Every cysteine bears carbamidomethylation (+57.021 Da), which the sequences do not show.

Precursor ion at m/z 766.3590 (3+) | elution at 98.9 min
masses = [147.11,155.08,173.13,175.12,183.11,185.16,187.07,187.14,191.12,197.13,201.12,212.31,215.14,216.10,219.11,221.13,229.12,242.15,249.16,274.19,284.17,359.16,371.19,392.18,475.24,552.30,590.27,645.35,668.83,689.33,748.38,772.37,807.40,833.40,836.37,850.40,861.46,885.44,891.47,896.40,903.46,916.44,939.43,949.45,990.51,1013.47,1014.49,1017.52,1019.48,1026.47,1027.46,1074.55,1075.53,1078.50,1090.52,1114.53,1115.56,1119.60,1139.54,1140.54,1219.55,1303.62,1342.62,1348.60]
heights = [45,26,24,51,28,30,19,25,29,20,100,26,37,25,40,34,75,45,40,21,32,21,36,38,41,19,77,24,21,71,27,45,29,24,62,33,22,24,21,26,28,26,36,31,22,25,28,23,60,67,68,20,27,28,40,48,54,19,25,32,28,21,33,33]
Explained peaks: 175.12 = y1 | 475.24 = y3 | 590.27 = y4 | 689.33 = y5 | 836.37 = y6 | 949.45 = y7 | 1078.50 = y8 | 1019.48 = b9 | 1090.52 = b10 | 1219.55 = b11 | 1348.60 = b12 | 772.37 = y6-CH4SO | 1014.49 = y8-CH4SO
Candidate sequences: {"KLNFNSEGEAEELM[+15.9949]VDNWR": "99%"}
Chemical formula: C98H149N27O35S
Calculated mass: 2296.0430 Da
Mass error: +5.3 ppm
Backbone bonds with an ion: 9 of 18
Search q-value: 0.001
Taxon: Rattus norvegicus
Neutral mass: 2296.055 Da

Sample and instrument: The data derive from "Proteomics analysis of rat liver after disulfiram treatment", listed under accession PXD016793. Sampled organism(s): Rattus norvegicus. Experimental condition: strain: Sprague-Dawley; material: liver; treatment: disulfiram; dose: 100 mg/kg body weight; medium: standard diet; time: 12 weeks. The digestion used trypsin. MS instrument: Q Exactive | fragmentation: HCD.